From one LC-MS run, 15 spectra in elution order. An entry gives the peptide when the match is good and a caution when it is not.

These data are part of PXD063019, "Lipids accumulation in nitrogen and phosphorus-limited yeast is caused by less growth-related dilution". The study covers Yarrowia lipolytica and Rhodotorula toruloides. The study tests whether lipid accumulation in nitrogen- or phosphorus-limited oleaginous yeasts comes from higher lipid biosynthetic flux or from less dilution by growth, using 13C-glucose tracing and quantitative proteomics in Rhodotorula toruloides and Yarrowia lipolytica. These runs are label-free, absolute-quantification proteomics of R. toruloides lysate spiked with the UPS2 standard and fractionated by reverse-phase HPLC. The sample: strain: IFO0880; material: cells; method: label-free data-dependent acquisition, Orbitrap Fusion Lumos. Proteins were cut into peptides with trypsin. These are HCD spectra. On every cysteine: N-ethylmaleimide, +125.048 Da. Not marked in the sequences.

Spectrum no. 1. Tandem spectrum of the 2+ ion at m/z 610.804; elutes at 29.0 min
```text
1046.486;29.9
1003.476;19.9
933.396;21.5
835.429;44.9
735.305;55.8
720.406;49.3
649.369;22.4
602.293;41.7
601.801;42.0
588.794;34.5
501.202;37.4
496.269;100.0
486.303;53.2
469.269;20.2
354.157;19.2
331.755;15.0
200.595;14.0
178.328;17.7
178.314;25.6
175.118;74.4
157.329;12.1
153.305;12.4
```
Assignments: 175.118 = y1 +R, 486.303 = y4 +PTL, 649.369 = y5 +Y, 720.406 = y6 +A, 835.429 = y7 +D, 496.269 = y8++ +R, 501.202 = b5, 735.305 = b7 +AY, 933.396 = b9 +PT, 1046.486 = b10 +L, 469.269 = y4-NH3, 601.801 = p-H2O++, 602.293 = p-NH3++
Top hit: GGDRDAYPTLR [high]
Cleavages seen: 7 of 10 | From protein: Eukaryotic translation initiation factor 3 subunit G (TIF35, A0A061ADG0) | Residues: 197-207

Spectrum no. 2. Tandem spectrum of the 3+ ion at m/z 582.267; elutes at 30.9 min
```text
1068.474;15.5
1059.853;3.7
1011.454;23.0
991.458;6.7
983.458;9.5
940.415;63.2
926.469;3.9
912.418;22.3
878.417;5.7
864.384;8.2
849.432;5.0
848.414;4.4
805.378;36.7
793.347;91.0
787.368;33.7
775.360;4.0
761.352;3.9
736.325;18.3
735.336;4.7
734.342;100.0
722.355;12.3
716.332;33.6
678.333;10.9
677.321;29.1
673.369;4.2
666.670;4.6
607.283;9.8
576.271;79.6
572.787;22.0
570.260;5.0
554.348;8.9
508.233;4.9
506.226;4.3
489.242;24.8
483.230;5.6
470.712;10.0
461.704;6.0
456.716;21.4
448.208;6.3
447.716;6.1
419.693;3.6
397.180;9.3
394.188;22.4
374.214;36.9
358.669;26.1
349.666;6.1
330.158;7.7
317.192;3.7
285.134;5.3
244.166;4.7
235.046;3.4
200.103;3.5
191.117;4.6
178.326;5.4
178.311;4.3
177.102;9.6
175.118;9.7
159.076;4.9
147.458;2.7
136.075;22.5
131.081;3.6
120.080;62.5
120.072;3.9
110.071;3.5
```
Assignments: 175.118 = y1 +R, 317.192 = y3 +AA, 374.214 = y4 +G, 489.242 = y5 +D, 576.271 = y6 +S, 677.321 = y7 +T, 734.342 = y8 +G, 805.378 = y9 +A, 607.283 = b5, 736.325 = b6 +E, 793.347 = b7 +G, 397.180 = b7++, 940.415 = b8 +F, 470.712 = b8++, 1011.454 = b9 +A, 506.226 = b9++, 1068.474 = b10 +G, 330.158 = y7-H2O++, 716.332 = y8-H2O, 358.669 = y8-H2O++, 787.368 = y9-H2O, 394.188 = y9-H2O++, 991.458 = y11-H2O, 461.704 = b8-H2O++, 912.418 = a8, 983.458 = a9, 131.081 = int(GT-CO), 159.076 = int(GT), 200.103 = int(GAA), 120.080 = immonium F, 136.075 = immonium Y
Top hit: GRETYEGFAGTSDGAAR [high]
Cleavages seen: 11 of 16

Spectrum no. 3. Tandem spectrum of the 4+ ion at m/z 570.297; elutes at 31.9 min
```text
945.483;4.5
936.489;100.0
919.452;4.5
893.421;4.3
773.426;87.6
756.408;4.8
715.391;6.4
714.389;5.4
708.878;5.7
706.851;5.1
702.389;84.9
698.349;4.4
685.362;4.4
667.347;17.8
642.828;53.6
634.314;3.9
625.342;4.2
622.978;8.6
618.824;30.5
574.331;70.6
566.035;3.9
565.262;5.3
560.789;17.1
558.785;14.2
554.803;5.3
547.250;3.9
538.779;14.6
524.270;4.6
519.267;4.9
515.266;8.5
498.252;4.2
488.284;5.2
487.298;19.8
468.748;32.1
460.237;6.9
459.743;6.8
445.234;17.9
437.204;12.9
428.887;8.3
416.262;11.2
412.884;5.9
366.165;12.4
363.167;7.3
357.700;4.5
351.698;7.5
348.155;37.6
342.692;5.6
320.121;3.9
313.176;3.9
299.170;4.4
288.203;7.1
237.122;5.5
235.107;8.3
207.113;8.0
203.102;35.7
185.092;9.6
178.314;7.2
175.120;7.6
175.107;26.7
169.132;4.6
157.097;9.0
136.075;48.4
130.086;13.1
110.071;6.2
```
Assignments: 175.120 = y1 +R, 488.284 = y4 +ALE, 625.342 = y5 +H, 313.176 = y5++, 667.347 = y13++, 445.234 = y13+++, 622.978 = y18+++, 524.270 = y20++++ +NL, 299.170 = b3 +LAN, 945.483 = b9, 618.824 = b12++ +PPP, 412.884 = b12+++, 566.035 = p-NH3++++, 110.071 = immonium H
Top hit: LANLHATSHPPPSASATHALER [fairly high]
Cleavages seen: 8 of 21
Probable co-eluting peptide: TTYAQSAQIR (2+), giving 203.102 = b2, 288.203 = y2, 366.165 = b3, 416.262 = y3, 437.204 = b4, 487.298 = y4, 565.262 = b5, 574.331 = y5, 702.389 = y6, 773.426 = y7, 936.489 = y8

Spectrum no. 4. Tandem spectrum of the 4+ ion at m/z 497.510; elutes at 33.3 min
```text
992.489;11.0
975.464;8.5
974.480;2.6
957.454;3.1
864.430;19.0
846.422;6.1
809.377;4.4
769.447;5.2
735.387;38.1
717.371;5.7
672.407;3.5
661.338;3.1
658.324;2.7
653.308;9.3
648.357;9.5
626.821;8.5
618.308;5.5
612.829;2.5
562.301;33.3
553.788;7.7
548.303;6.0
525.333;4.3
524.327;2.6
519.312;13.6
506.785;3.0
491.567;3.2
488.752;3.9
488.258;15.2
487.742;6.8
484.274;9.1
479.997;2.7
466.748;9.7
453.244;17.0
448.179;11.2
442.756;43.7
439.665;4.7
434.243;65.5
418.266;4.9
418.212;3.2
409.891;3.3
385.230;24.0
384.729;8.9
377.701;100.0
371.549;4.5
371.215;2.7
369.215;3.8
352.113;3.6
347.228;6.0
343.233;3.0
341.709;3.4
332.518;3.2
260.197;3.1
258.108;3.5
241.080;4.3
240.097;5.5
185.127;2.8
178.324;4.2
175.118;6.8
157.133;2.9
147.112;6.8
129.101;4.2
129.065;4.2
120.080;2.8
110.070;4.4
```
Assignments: 147.112 = y1 +K, 260.197 = y2 +L, 347.228 = y3 +S, 418.266 = y4 +A, 519.312 = y5 +T, 648.357 = y6 +E, 735.387 = y7 +S, 864.430 = y8 +E, 992.489 = y9 +Q, 377.701 = b7++, 434.243 = b8++ +L, 332.518 = b9+++ +Q, 562.301 = b10++ +Q, 626.821 = b11++ +E, 418.212 = b11+++, 129.101 = y1-H2O, 717.371 = y7-H2O, 846.422 = y8-H2O, 974.480 = y9-H2O, 975.464 = y9-NH3, 487.742 = y9-H2O++, 553.788 = b10-NH3++, 618.308 = b11-NH3++, 661.338 = b12-H2O++, 240.097 = int(QE-H2O), 258.108 = int(QE)
Top hit: RRPSAADLQQESETASLK [high]
Cleavages seen: 11 of 17

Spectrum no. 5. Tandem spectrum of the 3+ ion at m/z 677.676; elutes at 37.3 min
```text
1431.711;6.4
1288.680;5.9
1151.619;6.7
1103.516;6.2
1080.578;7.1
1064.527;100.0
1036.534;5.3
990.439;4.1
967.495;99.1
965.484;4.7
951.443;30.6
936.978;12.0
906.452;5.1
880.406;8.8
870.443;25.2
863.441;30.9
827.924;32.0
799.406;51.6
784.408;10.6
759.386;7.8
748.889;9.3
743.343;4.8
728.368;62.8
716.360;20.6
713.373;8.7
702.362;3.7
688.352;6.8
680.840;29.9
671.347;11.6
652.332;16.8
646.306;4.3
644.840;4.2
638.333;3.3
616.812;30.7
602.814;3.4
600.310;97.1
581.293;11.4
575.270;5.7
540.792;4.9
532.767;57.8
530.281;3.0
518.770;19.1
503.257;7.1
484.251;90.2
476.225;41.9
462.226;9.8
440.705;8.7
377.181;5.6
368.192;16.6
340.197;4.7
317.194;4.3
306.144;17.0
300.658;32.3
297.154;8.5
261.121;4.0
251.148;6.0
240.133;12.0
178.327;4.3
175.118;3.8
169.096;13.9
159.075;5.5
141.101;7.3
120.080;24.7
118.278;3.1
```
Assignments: 175.118 = y1 +R, 317.194 = y3 +AA, 503.257 = y5 +GE, 600.310 = y6 +P, 300.658 = y6++, 671.347 = y7 +A, 728.368 = y8 +G, 799.406 = y9 +A, 870.443 = y10 +A, 967.495 = y11 +P, 484.251 = y11++, 1080.578 = y12 +L, 540.792 = y12++, 1151.619 = y13 +A, 1288.680 = y14 +H, 644.840 = y14++, 713.373 = y15++ +H, 748.889 = y16++ +A, 784.408 = y17++ +A, 827.924 = y18++ +S, 863.441 = y19++ +A, 936.978 = y20++ +F, 965.484 = y21++ +G, 159.075 = b2 +TG, 306.144 = b3 +F, 377.181 = b4 +A, 743.343 = b8, 880.406 = b9 +H, 440.705 = b9++, 951.443 = b10 +A, 476.225 = b10++, 1064.527 = b11 +L, 532.767 = b11++, 581.293 = b12++ +P, 616.812 = b13++ +A, 652.332 = b14++ +A, 680.840 = b15++ +G, 1431.711 = b16 +A, 716.360 = b16++, 1036.534 = a11, 141.101 = int(PA-CO), 169.096 = int(PA), 240.133 = int(PAA), 297.154 = int(PAAG), 368.192 = int(PAAGA), 120.080 = immonium F
Top hit: TGFASAAHHALPAAGAPGEAAR [high]
Cleavages seen: 19 of 21

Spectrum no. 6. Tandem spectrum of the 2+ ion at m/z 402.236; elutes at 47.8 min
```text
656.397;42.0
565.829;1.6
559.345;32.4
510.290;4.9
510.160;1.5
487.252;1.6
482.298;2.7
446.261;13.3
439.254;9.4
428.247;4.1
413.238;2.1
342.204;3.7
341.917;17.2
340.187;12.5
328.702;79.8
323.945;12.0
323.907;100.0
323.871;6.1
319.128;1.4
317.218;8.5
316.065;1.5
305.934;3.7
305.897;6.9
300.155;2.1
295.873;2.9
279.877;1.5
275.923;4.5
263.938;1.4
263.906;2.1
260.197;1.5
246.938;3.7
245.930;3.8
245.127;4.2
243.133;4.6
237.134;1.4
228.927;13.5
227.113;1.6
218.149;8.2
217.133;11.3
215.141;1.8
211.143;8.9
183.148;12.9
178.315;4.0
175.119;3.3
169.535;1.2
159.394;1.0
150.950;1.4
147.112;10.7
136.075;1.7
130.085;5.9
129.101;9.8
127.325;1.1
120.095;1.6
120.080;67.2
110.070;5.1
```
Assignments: 147.112 = y1 +K, 218.149 = y2 +A, 317.218 = y3 +V, 446.261 = y4 +E, 559.345 = y5 +L, 656.397 = y6 +P, 328.702 = y6++, 245.127 = b2 +FP, 487.252 = b4 +LE, 129.101 = y1-H2O, 130.085 = y1-NH3, 428.247 = y4-H2O, 217.133 = a2, 183.148 = int(PL-CO), 211.143 = int(PL), 215.141 = int(LE-CO), 243.133 = int(LE), 300.155 = int(EVA), 340.187 = int(PLE), 342.204 = int(LEV), 413.238 = int(LEVA), 439.254 = int(PLEV), 510.290 = int(PLEVA), 120.080 = immonium F
Top hit: FPLEVAK [high]
Cleavages seen: 6 of 6

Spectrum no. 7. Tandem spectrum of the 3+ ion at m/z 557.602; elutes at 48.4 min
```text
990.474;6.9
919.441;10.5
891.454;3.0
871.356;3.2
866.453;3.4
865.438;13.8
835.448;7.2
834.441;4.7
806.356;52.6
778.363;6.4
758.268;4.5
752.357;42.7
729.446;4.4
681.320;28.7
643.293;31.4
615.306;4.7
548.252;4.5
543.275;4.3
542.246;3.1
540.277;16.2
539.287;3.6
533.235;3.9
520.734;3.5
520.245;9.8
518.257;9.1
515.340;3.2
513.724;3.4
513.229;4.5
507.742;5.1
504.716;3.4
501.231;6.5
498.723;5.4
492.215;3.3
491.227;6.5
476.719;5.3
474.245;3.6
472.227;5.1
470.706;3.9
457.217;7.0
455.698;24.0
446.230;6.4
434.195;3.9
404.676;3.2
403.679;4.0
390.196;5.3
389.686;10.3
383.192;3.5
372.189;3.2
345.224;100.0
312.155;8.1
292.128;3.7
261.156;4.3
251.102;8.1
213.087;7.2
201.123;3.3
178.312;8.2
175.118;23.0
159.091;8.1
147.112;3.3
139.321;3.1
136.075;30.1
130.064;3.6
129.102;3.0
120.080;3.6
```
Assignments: 147.112 = y1 +K, 261.156 = y2 +N, 390.196 = y3 +E, 518.257 = y4 +Q, 681.320 = y5 +Y, 752.357 = y6 +A, 865.438 = y7 +L, 457.217 = b4, 643.293 = b5 +W, 806.356 = b6 +Y, 403.679 = b6++, 919.441 = b7 +L, 990.474 = b8 +A, 129.102 = y1-H2O, 372.189 = y3-H2O, 501.231 = y4-NH3, 778.363 = a6, 292.128 = int(YQ), 136.075 = immonium Y, 159.091 = immonium W
Top hit: NRDAWYLAYQENK [high]
Cleavages seen: 9 of 12

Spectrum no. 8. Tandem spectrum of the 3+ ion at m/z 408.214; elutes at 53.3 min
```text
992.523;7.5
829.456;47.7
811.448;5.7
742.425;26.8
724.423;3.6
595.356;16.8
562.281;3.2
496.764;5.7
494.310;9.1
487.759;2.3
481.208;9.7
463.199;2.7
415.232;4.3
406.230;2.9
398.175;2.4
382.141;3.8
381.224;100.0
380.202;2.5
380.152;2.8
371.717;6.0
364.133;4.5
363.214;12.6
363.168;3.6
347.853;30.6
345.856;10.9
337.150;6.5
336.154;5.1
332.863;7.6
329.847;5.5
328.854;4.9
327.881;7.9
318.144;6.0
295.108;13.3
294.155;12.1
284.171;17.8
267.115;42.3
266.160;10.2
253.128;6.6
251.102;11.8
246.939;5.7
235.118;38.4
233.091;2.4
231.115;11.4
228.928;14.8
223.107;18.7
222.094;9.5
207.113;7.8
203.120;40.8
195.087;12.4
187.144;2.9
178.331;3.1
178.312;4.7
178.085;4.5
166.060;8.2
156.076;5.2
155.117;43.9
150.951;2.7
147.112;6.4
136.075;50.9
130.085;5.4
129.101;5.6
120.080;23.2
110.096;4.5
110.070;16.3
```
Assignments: 147.112 = y1 +K, 284.171 = y2 +H, 381.224 = y3 +P, 494.310 = y4 +I, 595.356 = y5 +T, 742.425 = y6 +F, 371.717 = y6++, 829.456 = y7 +S, 415.232 = y7++, 992.523 = y8 +Y, 496.764 = y8++, 562.281 = y9++ +M, 231.115 = b2 +VM, 481.208 = b4 +YS, 129.101 = y1-H2O, 130.085 = y1-NH3, 266.160 = y2-H2O, 363.214 = y3-H2O, 724.423 = y6-H2O, 811.448 = y7-H2O, 406.230 = y7-H2O++, 487.759 = y8-H2O++, 463.199 = b4-H2O, 203.120 = a2, 223.107 = int(YS-CO), 233.091 = int(YS-H2O), 235.118 = int(PH), 251.102 = int(YS), 318.144 = int(SFT-H2O), 336.154 = int(SFT), 364.133 = int(MYS-H2O), 382.141 = int(MYS), 110.070 = immonium H, 120.080 = immonium F, 136.075 = immonium Y
Top hit: VMYSFTIPHK [high]
Cleavages seen: 9 of 9

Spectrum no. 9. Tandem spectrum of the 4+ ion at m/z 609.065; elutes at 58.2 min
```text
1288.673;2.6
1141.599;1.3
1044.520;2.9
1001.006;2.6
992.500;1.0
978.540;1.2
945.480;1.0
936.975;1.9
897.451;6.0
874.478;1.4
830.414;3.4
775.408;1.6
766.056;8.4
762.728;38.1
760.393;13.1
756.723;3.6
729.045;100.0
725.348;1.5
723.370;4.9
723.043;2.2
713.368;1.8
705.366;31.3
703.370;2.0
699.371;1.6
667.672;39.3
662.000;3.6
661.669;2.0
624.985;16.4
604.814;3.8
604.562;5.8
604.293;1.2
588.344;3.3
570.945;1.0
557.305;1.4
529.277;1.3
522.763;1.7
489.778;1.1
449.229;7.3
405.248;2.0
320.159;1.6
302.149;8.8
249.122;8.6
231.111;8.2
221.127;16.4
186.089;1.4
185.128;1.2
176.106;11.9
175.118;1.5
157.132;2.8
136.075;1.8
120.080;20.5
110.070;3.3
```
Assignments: 175.118 = y1 +R, 588.344 = y6, 703.370 = y7 +D, 760.393 = y8 +G, 897.451 = y9 +H, 449.229 = y9++, 1044.520 = y10 +F, 522.763 = y10++, 604.293 = y11++ +Y, 725.348 = y13++ +NQ, 830.414 = y15++ +PL, 936.975 = y17++ +GR, 624.985 = y17+++, 1001.006 = y18++ +Q, 667.672 = y18+++, 705.366 = y19+++ +I, 529.277 = y19++++, 729.045 = y20+++ +A, 762.728 = y21+++ +T, 249.122 = b2 +FT, 320.159 = b3 +A, 231.111 = b2-H2O, 302.149 = b3-H2O, 221.127 = a2, 604.562 = p-H2O++++, 604.814 = p-NH3++++, 157.132 = int(AI-CO), 185.128 = int(AI), 110.070 = immonium H, 120.080 = immonium F, 136.075 = immonium Y
Top hit: FTAIQGRPLNQYFHGDGTLAAR [high]
Cleavages seen: 14 of 21

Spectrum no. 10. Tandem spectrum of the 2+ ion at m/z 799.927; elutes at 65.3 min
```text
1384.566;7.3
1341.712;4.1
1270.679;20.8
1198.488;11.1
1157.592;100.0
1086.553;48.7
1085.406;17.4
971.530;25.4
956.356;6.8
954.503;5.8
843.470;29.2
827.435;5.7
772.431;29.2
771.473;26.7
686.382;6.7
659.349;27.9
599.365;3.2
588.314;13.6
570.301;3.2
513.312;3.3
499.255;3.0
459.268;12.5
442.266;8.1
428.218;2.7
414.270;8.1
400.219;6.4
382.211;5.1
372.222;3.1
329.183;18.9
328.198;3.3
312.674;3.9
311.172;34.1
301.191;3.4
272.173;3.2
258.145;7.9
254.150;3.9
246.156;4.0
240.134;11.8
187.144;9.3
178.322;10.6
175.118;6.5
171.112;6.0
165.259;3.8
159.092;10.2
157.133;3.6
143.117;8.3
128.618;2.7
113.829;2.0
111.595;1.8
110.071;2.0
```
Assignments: 175.118 = y1 +R, 246.156 = y2 +A, 459.268 = y4 +NV, 588.314 = y5 +E, 659.349 = y6 +A, 772.431 = y7 +L, 843.470 = y8 +A, 971.530 = y9 +Q, 1086.553 = y10 +D, 1157.592 = y11 +A, 1270.679 = y12 +I, 1341.712 = y13 +A, 171.112 = b2 +GL, 258.145 = b3 +S, 329.183 = b4 +A, 442.266 = b5 +I, 827.435 = b9, 328.198 = y3-NH3, 570.301 = y5-H2O, 954.503 = y9-NH3, 240.134 = b3-H2O, 311.172 = b4-H2O, 143.117 = a2, 414.270 = a5
Top hit: GLSAIADQALAENVAR [high]
Cleavages seen: 13 of 15 | From protein: Proteophosphoglycan 5 (FGENESH: predicted gene_11.25, A0A0K3CL35) | Residues: 628-643

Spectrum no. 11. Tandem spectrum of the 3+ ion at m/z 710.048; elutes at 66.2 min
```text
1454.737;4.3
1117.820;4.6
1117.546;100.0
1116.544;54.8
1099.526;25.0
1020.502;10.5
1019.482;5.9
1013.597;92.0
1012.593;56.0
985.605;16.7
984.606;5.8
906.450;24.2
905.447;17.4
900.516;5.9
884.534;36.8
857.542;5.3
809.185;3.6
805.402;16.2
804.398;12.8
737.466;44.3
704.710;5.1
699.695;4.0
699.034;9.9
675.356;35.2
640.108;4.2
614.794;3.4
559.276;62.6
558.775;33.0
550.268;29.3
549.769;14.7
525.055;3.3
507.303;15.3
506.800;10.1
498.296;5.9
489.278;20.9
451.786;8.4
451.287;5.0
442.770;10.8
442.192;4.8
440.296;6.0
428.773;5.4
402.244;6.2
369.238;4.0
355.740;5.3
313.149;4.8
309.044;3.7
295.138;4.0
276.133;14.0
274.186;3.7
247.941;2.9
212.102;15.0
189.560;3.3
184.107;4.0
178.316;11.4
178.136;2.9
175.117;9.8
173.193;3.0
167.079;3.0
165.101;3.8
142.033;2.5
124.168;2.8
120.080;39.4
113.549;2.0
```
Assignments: 175.117 = y1 +R, 274.186 = y2 +V, 402.244 = y3 +Q, 489.278 = y4 +S, 675.356 = y5 +W, 804.398 = y6 +E, 905.447 = y7 +T, 1019.482 = y8 +N, 1116.544 = y9 +P, 558.775 = y9++, 440.296 = b4, 737.466 = b7 +PTV, 369.238 = b7++, 884.534 = b8 +F, 442.770 = b8++, 1012.593 = b9 +Q, 506.800 = b9++, 549.769 = y9-H2O++, 184.107 = int(PN-CO), 212.102 = int(PN), 276.133 = int(FQ), 295.138 = int(PNT-H2O), 313.149 = int(PNT), 442.192 = int(PNTE), 120.080 = immonium F
Top hit: LGLRPTVFQPNTEWSQVR [high]
Cleavages seen: 12 of 17

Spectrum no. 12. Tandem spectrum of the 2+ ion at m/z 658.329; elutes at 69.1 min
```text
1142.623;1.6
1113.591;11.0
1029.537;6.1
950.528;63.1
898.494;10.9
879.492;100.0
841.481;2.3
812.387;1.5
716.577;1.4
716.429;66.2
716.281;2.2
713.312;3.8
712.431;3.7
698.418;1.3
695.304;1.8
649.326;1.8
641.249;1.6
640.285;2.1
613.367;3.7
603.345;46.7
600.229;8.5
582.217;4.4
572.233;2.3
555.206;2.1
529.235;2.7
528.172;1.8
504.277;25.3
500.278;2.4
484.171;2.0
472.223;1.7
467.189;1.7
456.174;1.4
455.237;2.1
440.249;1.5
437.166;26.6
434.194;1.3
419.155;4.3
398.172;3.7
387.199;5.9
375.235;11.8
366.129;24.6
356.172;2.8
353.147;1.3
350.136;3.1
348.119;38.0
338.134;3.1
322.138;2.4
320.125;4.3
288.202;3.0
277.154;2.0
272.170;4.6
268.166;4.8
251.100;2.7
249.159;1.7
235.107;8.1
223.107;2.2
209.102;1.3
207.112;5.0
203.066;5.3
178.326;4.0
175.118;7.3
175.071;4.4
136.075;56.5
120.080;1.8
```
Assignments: 175.118 = y1 +R, 288.202 = y2 +I, 375.235 = y3 +S, 504.277 = y4 +E, 603.345 = y5 +V, 716.429 = y6 +L, 879.492 = y7 +Y, 440.249 = y7++, 950.528 = y8 +A, 1113.591 = y9 +Y, 203.066 = b2 +DS, 366.129 = b3 +Y, 437.166 = b4 +A, 600.229 = b5 +Y, 713.312 = b6 +L, 812.387 = b7 +V, 698.418 = y6-H2O, 348.119 = b3-H2O, 419.155 = b4-H2O, 582.217 = b5-H2O, 695.304 = b6-H2O, 175.071 = a2, 338.134 = a3, 572.233 = a5, 649.326 = p-H2O++, 207.112 = int(YA-CO), 223.107 = int(SY-CO), 235.107 = int(YA), 249.159 = int(YL-CO), 251.100 = int(SY), 277.154 = int(YL), 322.138 = int(SYA), 398.172 = int(YAY), 136.075 = immonium Y
Top hit: DSYAYLVESIR [high]
Cleavages seen: 9 of 10

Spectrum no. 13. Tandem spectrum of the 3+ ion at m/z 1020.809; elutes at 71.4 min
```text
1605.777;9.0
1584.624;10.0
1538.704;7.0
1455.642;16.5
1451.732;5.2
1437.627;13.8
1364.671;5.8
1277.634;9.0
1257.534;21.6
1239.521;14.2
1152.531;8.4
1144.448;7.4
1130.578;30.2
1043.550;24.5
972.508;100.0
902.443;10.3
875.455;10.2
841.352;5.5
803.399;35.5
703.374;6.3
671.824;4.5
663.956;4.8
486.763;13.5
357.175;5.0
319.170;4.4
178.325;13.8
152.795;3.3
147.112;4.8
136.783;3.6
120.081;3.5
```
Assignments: 703.374 = y6, 875.455 = y8 +TA, 972.508 = y9 +P, 486.763 = y9++, 1043.550 = y10 +A, 1130.578 = y11 +S, 1277.634 = y12 +F, 1364.671 = y13 +S, 1451.732 = y14 +S, 1605.777 = y16 +PG, 803.399 = y16++, 902.443 = y18++ +PT, 1144.448 = b10, 1257.534 = b11 +L, 1455.642 = b13 +PT, 1239.521 = b11-H2O, 1437.627 = b13-H2O, 357.175 = int(SAPT), 120.081 = immonium F
Top hit: TSDPQDDHFTLPTPGSSFSAPTASELAQR [fairly high]
Cleavages seen: 11 of 28 | From protein: Proteophosphoglycan ppg4 (FGENESH: predicted gene_10.181, A0A0K3CKL2) | Residues: 345-373

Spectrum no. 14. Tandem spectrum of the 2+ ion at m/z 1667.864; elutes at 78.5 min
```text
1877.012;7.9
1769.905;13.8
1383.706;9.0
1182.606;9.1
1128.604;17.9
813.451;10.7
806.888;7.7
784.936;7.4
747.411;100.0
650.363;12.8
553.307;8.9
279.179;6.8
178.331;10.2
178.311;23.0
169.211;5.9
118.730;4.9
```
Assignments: 553.307 = y5, 650.363 = y6 +P, 747.411 = y7 +P, 1128.604 = y12, 1769.905 = y19, 1383.706 = y29++, 813.451 = b8, 1182.606 = b12
Top hit: VPAITSPFPNASPNATPGPYGGLPGGAVPPPPPSR [low]

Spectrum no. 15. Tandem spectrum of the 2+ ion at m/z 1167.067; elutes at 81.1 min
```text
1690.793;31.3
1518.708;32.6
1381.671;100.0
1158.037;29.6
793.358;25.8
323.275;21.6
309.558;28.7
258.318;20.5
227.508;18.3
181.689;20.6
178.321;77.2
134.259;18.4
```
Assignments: 1381.671 = y12, 1518.708 = y13 +H, 1690.793 = y15 +AT
Top hit: ATDELIATHPDQVDGFLSEFK [low]